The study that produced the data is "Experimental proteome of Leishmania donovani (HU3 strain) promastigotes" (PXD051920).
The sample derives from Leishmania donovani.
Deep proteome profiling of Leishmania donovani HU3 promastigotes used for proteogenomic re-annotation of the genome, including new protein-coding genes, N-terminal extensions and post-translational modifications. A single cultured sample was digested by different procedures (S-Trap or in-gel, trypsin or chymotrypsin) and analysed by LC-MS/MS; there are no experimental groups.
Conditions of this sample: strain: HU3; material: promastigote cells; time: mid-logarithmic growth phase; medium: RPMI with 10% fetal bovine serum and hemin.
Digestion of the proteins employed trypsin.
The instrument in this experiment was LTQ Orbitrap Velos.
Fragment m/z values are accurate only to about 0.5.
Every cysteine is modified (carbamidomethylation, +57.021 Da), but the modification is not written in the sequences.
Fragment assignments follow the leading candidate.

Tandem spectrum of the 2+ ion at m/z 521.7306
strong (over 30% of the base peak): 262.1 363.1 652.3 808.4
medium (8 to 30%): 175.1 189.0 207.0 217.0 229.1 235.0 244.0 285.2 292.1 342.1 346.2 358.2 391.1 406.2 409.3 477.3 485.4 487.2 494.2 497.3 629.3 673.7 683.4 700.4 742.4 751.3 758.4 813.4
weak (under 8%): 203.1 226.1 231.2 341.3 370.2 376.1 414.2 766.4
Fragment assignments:
- 175.1: y1+ +R
- 406.2: y3+ +CA
- 652.3: y5+ +MD
- 751.3: y6+ +V
- 376.1: y6++
- 808.4: y7+ +G
- 235.0: b2+ +YA
- 292.1: b3+ +G
- 391.1: b4+ +V
- 229.1: y2-NH3+
- 217.0: b2-H2O+
- 207.0: a2+
- 494.2: a5+
Peptide: YAGVMDCAR
Probability correct: 99%
Modifications: only the fixed ones; Molecular formula: C42H67N13O14S2; Precursor error: +9.1 ppm; Bonds covered: 5 of 8